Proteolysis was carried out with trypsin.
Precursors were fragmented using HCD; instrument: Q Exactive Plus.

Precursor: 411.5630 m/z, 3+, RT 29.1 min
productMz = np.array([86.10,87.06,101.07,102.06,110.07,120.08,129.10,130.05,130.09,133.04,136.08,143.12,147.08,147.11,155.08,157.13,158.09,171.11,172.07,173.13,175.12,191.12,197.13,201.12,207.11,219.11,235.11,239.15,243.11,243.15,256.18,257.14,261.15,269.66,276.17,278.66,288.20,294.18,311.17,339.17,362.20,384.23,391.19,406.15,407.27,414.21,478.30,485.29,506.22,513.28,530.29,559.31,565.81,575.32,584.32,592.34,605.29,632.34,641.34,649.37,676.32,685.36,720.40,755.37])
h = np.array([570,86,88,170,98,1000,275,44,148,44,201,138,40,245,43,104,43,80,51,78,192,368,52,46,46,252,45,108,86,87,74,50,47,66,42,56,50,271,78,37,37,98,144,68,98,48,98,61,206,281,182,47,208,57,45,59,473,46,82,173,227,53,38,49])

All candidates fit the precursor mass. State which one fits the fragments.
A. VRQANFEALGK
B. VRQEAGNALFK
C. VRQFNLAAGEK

Candidate B. b and y ions matched to peaks: 3 for A, 14 for B and 3 for C.

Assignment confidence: 0.99
Explained peaks:
86.10 imm L/I
87.06 imm N
101.07 imm Q
102.06 imm E
120.08 b2-NH3 2+
129.10 y1-H2O
130.09 y1-NH3
147.11 y1
172.07 internal GN
239.15 b2-NH3
243.11 internal AGN
256.18 b2
257.14 b4 2+
276.17 y2-H2O
294.18 y2
384.23 b3
407.27 y3
414.21 internal RQE
478.30 y4
513.28 b4
575.32 y5-NH3
584.32 b5
592.34 y5
632.34 y6-NH3
641.34 b6
649.37 y6
720.40 y7
755.37 b7